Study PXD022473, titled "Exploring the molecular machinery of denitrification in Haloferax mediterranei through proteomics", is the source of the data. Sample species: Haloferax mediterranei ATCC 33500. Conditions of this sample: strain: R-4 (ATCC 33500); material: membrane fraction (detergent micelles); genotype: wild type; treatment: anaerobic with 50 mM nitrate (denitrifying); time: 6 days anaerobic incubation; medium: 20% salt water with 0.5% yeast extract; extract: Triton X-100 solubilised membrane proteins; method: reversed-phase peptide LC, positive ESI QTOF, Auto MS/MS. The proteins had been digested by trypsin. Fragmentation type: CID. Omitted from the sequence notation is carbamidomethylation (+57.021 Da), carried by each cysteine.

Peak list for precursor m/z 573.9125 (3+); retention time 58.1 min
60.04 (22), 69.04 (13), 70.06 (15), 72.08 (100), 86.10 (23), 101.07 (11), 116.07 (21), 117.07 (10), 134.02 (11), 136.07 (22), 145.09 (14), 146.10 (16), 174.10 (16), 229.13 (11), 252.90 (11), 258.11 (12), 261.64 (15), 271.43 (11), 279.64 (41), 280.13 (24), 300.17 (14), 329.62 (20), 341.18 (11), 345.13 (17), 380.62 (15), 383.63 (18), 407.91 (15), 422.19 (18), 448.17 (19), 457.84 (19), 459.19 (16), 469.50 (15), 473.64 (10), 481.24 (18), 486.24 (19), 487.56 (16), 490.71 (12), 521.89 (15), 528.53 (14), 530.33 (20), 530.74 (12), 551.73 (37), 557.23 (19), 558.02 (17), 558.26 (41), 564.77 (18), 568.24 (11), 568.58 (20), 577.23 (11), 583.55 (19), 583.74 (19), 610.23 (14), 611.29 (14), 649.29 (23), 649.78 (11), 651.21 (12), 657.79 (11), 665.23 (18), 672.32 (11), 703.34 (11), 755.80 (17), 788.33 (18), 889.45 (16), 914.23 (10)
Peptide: none found